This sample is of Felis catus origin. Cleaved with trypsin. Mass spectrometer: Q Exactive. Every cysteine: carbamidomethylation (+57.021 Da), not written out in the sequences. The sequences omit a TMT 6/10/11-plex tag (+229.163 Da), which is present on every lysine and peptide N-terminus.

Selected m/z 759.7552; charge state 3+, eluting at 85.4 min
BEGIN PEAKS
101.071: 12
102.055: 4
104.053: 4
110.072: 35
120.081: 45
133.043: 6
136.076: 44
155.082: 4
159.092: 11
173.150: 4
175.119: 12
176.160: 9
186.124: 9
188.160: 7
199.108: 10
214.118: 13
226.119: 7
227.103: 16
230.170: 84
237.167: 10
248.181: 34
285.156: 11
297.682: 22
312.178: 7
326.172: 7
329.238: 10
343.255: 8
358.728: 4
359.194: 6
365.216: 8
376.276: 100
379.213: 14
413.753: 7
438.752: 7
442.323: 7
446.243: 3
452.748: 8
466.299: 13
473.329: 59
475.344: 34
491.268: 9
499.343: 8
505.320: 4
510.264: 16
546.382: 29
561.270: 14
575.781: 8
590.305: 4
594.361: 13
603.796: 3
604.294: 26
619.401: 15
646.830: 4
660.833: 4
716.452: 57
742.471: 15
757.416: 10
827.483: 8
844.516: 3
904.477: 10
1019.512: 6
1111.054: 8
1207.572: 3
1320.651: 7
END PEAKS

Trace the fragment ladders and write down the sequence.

The precursor has m/z 759.7552 and charge 3+, which gives a neutral mass of 2276.244 Da.

y ions: C-terminus first, starting mass water plus a proton (19.018):
y1 376.276: +357.258 = K(+229.16)
y2 475.344: +99.068 = V
y4 619.401: +144.057 = tentatively G + S, order unknown
y5 716.452: +97.051 = P
y6 844.516: +128.064 = Q
How far from the last y ion to MH+? 1432.74 = residues not identified by this step

In the b series, reading runs from the N-terminus and begins at a proton (1.007):
b1 329.238: +328.231 = V with the terminal +229.16
b2 466.299: +137.061 = H
b3 594.361: +128.062 = Q
b4 757.416: +163.055 = Y
b5 904.477: +147.061 = F
b6 1019.512: +115.035 = tentatively D
b8 1207.572: +188.060 = tentatively G + M, or S + T, order unknown
b9 1320.651: +113.079 = L/I

Between the cleavages of b 1320.651 and y 844.516, by the precursor mass: 113.09 = L/I

Combined: VHQYF[115.035][188.060]LLQP[144.057]VK. These steps give only the mass of each gap. Leu and Ile weigh the same, so both are written L.

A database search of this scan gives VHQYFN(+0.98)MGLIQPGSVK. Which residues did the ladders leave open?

The gap of 115.035 is N(+0.98), calculated 115.027.
The gap of 188.060 is MG, calculated 188.062.
The gap of 144.057 is GS, calculated 144.053.
The whole peptide comes to 2276.239 Da, against 2276.244 measured.

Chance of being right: 0.99
Fragment assignments:
- 101.071: Imm-Q
- 104.053: Imm-M
- 110.072: Imm-H
- 120.081: Imm-F
- 136.076: Imm-Y
- 155.082: internal PG
- 226.119: internal QP
- 230.170: intact tag
- 297.682: b3++
- 329.238: b1
- 358.728: y5++
- 376.276: y1
- 379.213: b4++
- 413.753: y6-H2O++
- 452.748: b5++
- 466.299: b2
- 475.344: y2
- 510.264: b6++
- 575.781: b7++
- 594.361: b3
- 604.294: b8++
- 619.401: y4
- 660.833: b9++
- 716.452: y5
- 757.416: b4
- 827.483: y6-NH3
- 844.516: y6
- 904.477: b5
- 1019.512: b6
- 1207.572: b8
- 1320.651: b9